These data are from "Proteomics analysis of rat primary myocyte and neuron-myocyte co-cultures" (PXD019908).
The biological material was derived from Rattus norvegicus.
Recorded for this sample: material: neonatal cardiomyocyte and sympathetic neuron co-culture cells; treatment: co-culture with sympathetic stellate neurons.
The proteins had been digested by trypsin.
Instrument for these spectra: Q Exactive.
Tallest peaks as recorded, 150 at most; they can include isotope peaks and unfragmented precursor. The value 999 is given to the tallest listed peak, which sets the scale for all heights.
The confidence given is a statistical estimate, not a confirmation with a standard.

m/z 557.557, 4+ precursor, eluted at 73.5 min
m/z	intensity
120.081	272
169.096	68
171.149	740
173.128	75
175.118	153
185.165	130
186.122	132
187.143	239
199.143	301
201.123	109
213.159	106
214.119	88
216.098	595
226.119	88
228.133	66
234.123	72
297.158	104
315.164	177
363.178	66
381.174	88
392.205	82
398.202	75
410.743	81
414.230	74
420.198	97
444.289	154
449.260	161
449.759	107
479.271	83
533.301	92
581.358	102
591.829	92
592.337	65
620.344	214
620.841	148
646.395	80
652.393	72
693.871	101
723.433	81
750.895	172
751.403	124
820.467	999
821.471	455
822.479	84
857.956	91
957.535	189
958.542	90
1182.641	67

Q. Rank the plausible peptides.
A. VVTNVTLNFGPQHPAAHGVLR, high, 99%

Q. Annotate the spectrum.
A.
- 120.08: Imm-F
- 169.10: int PA
- 171.15: a2
- 173.13: int VT-CO
- 175.12: y1
- 185.17: int VL-CO
- 186.12: int NV-CO
- 199.14: b2
- 201.12: int VT
- 213.16: int VL
- 214.12: int NV
- 216.10: int TN
- 226.12: int PQ
- 228.13: int LN
- 315.16: int VTN
- 363.18: int PQH
- 410.74: y8++
- 414.23: b4
- 420.20: int GPQH
- 444.29: y4
- 479.27: y9++
- 581.36: y5
- 591.83: y11++
- 620.34: y12++
- 620.84: y12++ 13C
- 652.39: y6
- 693.87: y13++
- 723.43: y7
- 750.90: y14++
- 751.40: y14++ 13C
- 820.47: y8
- 821.47: y8 13C
- 822.48: y8 13C2
- 857.96: y16++
- 957.54: y9
- 958.54: y9 13C
- 1182.64: y11

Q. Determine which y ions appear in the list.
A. y1, y4, y5, y6, y7, y8, y9, y11, y12, y13, y14 and y16.

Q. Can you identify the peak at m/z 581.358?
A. That's y5 at m/z 581.358, in other words the last 5 residues (HGVLR), charge 1+.

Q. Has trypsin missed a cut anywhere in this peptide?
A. No missed cleavages.